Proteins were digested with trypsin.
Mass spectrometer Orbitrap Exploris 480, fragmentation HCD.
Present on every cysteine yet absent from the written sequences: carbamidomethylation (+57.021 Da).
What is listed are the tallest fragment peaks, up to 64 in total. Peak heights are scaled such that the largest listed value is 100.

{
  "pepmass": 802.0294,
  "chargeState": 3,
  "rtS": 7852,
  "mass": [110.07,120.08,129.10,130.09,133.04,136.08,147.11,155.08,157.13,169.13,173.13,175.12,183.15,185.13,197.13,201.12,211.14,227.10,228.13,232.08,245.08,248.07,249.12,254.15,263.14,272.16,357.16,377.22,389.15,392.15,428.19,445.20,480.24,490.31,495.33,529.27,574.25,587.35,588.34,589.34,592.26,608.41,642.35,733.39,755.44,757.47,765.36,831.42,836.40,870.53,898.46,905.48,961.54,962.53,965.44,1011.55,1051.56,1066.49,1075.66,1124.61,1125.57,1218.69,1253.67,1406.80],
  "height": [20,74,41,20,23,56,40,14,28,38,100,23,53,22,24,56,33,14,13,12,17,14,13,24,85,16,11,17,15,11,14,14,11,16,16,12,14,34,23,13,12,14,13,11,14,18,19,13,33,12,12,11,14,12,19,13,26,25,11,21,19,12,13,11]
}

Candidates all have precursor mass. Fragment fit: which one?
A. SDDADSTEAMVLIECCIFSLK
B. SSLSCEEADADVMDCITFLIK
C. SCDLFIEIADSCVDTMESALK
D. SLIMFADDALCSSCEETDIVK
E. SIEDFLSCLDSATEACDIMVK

Selected: E, SIEDFLSCLDSATEACDIMVK. Counting the matched b and y ions gives 1 for A, 1 for B, 2 for C, 2 for D and 10 for E.

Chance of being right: 99%
Peak assignments:
- imm. F, 120.08
- y1-H2O+, 129.10
- y1-NH3+, 130.09
- imm. C(cam), 133.04
- y1+, 147.11
- a2+, 173.13
- b2+, 201.12
- y3+, 377.22
- internal CLD, 389.15
- internal EDF, 392.15
- b4+, 445.20
- y4+, 490.31
- b5-H2O+, 574.25
- b5+, 592.26
- y6+, 765.36
- y7+, 836.40
- y8+, 965.44
- y9+, 1066.49